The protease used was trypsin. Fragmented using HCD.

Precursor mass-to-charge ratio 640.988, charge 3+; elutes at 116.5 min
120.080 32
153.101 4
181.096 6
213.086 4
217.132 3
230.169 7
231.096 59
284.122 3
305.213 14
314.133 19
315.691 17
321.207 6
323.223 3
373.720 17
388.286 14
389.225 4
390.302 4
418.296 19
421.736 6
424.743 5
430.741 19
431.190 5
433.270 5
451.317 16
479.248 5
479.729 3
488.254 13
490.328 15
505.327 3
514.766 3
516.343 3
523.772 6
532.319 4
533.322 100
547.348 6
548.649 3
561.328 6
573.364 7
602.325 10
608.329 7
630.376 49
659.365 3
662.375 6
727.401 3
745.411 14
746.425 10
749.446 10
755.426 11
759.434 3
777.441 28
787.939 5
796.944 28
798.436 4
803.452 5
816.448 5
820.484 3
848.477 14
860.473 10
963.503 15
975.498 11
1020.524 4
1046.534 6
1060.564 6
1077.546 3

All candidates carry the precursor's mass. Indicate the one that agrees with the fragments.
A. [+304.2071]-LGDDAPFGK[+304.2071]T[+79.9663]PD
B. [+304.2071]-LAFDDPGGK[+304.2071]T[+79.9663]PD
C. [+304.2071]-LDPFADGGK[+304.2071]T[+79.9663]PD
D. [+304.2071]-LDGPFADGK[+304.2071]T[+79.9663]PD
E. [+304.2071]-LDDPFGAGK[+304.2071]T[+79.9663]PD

C fits best.

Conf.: 99%
Interpreted peaks: y2 at 231.096; y6²⁺ at 479.729; b1 at 418.296; b2 at 533.322; b3 at 630.376; b4 at 777.441; b5 at 848.477; b6 at 963.503; b7 at 1020.524; b8 at 1077.546; b9²⁺ at 755.426; y2-H2O at 213.086; y3-H3PO4 at 314.133; y4-H3PO4 at 746.425; y4-H3PO4²⁺ at 373.720; y5-H3PO4 at 803.452; y6-H3PO4 at 860.473; y6-H3PO4²⁺ at 430.741; y7-H3PO4 at 975.498; y7-H3PO4²⁺ at 488.254; y8-H3PO4 at 1046.534; y8-H3PO4²⁺ at 523.772; b4-H2O at 759.434; b10-H3PO4²⁺ at 796.944; a1 at 390.302; a2 at 505.327; a4 at 749.446; a5 at 820.484; prec-H3PO4³⁺ at 608.329; internal DPFA at 431.190; internal GK[+304.2071] at 490.328; internal GGK[+304.2071] at 547.348; internal DGGK[+304.2071] at 662.375; immonium F at 120.080; tag ion at 305.213